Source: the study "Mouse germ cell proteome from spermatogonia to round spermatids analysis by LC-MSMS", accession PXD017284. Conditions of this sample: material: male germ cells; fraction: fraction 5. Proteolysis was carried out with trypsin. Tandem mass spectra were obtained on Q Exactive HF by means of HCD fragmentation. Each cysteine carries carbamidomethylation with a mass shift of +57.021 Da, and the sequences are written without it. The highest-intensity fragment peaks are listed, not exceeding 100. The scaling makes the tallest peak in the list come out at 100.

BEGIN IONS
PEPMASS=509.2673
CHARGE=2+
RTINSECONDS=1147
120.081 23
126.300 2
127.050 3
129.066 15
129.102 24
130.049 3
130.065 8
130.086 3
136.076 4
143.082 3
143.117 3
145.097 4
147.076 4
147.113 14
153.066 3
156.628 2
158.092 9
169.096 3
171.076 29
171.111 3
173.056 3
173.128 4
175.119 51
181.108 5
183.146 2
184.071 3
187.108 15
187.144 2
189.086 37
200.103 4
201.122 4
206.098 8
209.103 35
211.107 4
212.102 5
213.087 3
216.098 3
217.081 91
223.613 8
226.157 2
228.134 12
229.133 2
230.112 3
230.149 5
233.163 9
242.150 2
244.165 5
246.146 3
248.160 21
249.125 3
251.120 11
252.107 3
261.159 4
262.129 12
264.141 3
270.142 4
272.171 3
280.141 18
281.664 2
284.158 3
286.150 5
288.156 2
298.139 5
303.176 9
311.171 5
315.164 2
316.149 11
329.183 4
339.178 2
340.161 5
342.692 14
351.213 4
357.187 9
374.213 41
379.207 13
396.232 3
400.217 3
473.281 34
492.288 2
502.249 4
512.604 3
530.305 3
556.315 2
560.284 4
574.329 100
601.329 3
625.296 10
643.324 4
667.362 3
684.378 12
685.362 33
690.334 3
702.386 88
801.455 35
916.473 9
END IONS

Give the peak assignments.
- y5, 574.329
- b2, 217.081
- y6, 702.386
- y1, 175.119
- y3, 374.213
- a2, 189.086
- y7, 801.455
- y4, 473.281
- y6-17, 685.362
- y6-18(2+), 342.692
- internal VQ, 228.134
- y6-18, 684.378
- b3, 316.149
- y2, 303.176
- y8, 916.473
- y1-17, 158.092
- y3-17, 357.187
- y2-17, 286.150
- b3-18, 298.139
- internal QT-18, 212.102
- internal VQT-18, 311.171
- internal AQ, 200.103
- internal TV, 201.122
- internal VQT, 329.183
- internal TV-28, 173.128
- internal QT, 230.112
- internal VA-28, 143.117
- internal VA, 171.111
- internal QTVA, 400.217
- a3, 288.156
- y5-18, 556.315

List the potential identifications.
TDVQTVAQR
Posterior probability: 99%
Also possible: none found